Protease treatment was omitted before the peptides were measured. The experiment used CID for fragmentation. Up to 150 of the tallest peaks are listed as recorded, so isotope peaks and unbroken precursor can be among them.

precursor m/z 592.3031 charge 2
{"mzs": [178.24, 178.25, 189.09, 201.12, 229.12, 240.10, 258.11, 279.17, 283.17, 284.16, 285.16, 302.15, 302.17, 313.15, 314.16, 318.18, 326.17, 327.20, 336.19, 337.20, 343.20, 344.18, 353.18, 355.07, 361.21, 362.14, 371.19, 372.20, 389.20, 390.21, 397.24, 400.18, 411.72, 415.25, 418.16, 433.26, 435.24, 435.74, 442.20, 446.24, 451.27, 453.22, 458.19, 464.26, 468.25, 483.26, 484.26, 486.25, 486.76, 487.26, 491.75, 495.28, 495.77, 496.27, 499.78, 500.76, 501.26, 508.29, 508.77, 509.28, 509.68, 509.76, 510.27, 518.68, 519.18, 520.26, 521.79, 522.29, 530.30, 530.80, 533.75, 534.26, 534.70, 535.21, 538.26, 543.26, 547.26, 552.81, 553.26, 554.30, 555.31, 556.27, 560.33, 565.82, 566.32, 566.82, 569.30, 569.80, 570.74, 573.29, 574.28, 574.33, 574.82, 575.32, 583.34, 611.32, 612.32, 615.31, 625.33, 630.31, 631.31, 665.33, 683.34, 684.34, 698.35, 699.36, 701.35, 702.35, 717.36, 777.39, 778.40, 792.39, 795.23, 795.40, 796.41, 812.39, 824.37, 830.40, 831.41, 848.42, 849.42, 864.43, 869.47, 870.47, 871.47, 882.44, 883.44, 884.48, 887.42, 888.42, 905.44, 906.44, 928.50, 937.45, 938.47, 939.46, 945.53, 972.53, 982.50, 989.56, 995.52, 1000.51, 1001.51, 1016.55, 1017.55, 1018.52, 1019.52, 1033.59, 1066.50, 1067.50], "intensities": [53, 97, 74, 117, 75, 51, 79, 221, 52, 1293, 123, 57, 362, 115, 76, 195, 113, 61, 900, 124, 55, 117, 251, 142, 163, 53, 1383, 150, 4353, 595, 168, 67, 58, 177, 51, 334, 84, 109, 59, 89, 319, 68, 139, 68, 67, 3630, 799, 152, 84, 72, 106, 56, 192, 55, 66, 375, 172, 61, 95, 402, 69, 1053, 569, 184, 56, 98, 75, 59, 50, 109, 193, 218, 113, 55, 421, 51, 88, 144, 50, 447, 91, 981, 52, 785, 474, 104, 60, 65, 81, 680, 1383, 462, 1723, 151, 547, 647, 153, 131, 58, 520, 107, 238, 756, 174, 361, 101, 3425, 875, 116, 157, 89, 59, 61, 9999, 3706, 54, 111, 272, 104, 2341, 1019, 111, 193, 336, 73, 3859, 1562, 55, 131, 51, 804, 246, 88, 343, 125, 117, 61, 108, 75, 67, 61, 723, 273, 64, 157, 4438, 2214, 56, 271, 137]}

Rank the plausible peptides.
STISPSGAFGLF
Assignment confidence: high, 99%

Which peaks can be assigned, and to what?
795.40 y8; 1018.52 b11; 389.20 b4; 882.44 y9; 796.41 y8 13C; 483.26 y4; 701.35 b8; 848.42 b9; 1019.52 b11 13C; 883.44 y9 13C; 371.19 b4-H2O; 284.16 b3-H2O; 849.42 b9 13C; 336.19 y3; 702.35 b8 13C; 905.44 b10; 484.26 y4 13C; 683.34 b8-H2O; 1000.51 b11-H2O; 573.29 b6; 611.32 y6; 390.21 b4 13C; 630.31 b7; 554.30 y5; 302.17 b3; 698.35 y7; 1001.51 b11-H2O 13C; 830.40 b9-H2O; 906.44 b10 13C; 279.17 y2; 318.18 y3-H2O; 684.34 b8-H2O 13C; 361.21 a4; 777.39 y8-H2O; 612.32 y6 13C; 486.25 b5; 372.20 b4-H2O 13C; 887.42 b10-H2O; 337.20 y3 13C; 285.16 b3-H2O 13C; 201.12 int(IS); 313.15 int(PSGA); 864.43 y9-H2O; 631.31 b7 13C; 831.41 b9-H2O 13C; 699.36 y7 13C; 778.40 y8-H2O 13C; 189.09 b2; 487.26 b5 13C; 468.25 b5-H2O; 995.52 y10; 888.42 b10-H2O 13C

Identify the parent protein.
AP-3 complex subunit beta-1 (AP3B1, O00203), residues 26 to 37.

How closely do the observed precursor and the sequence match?
Computed m/z 592.3033, giving -0.4 ppm error.

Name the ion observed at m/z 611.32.
The ion at m/z 611.32 is y6, corresponding to the last 6 residues (GAFGLF), charge 1+.